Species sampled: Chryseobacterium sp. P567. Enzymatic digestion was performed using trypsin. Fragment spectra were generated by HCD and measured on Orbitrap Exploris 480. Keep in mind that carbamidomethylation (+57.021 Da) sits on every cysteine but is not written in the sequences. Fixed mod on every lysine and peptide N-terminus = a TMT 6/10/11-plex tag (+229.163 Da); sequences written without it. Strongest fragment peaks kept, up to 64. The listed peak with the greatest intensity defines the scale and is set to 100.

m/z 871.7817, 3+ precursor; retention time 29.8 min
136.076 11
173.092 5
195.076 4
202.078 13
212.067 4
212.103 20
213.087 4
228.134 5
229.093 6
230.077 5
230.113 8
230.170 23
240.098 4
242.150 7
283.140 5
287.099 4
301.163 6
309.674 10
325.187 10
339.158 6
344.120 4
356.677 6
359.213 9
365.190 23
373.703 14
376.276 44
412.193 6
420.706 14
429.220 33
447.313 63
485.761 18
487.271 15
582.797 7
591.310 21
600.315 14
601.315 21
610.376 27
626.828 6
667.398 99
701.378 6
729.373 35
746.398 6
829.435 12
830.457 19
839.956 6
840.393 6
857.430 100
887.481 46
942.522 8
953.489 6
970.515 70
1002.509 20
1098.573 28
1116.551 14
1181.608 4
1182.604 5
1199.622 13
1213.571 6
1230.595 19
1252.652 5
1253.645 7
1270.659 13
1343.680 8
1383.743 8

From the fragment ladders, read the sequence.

Precursor m/z 871.7817 at 3+ works out to 2612.323 Da neutral mass.

The y series is read from the C-terminus and starts from water plus a proton (19.018):
y1 376.276: +357.258 = K(+229.16)
y2 447.313: +71.037 = A
y3 610.376: +163.063 = Y
y4 667.398: +57.022 = G
y5 830.457: +163.059 = Y
y6 887.481: +57.024 = G
y7 1002.509: +115.028 = D
y8 1116.551: +114.042 = N
y9 1230.595: +114.044 = N
y10 1343.680: +113.085 = L/I
Remaining mass between the last y ion and MH+: 1269.65 = a gap (residues unknown)

The b ladder begins at 1.007 (a proton) and is read from the N-terminus:
b1 359.213: +358.206 = E with the terminal +229.16
b2 487.271: +128.058 = Q
b3 601.315: +114.044 = N
b4 729.373: +128.058 = Q
b5 857.430: +128.057 = Q
b6 970.515: +113.085 = L/I
b7 1098.573: +128.058 = Q
b8 1199.622: +101.049 = T
b9 1270.659: +71.037 = A
b10 1383.743: +113.084 = L/I

The matched peptide is EQNQQIQTALNNDGYGYAK, calculated mass 2612.324 Da. Telling L from I takes more than these masses.

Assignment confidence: high
Ion assignments: 376.276 = y1 | 447.313 = y2 | 610.376 = y3 | 667.398 = y4 | 830.457 = y5 | 887.481 = y6 | 1002.509 = y7 | 1116.551 = y8 | 1230.595 = y9 | 1343.680 = y10 | 359.213 = b1 | 487.271 = b2 | 601.315 = b3 | 729.373 = b4 | 857.430 = b5 | 970.515 = b6 | 1098.573 = b7 | 1199.622 = b8 | 1270.659 = b9 | 1383.743 = b10 | 1213.571 = y9-NH3 | 953.489 = b6-NH3 | 1181.608 = b8-H2O | 1182.604 = b8-NH3 | 1252.652 = b9-H2O | 701.378 = a4 | 829.435 = a5 | 942.522 = a6 | 173.092 = int(TA) | 212.103 = int(QT-H2O) | 228.134 = int(LN) | 229.093 = int(NN) | 230.077 = int(ND) | 230.113 = int(QT) | 242.150 = int(QI) | 287.099 = int(NDG) | 344.120 = int(NND) | 136.076 = imm Y | 230.170 = tag ion | 1253.645 = b9-H2O 13C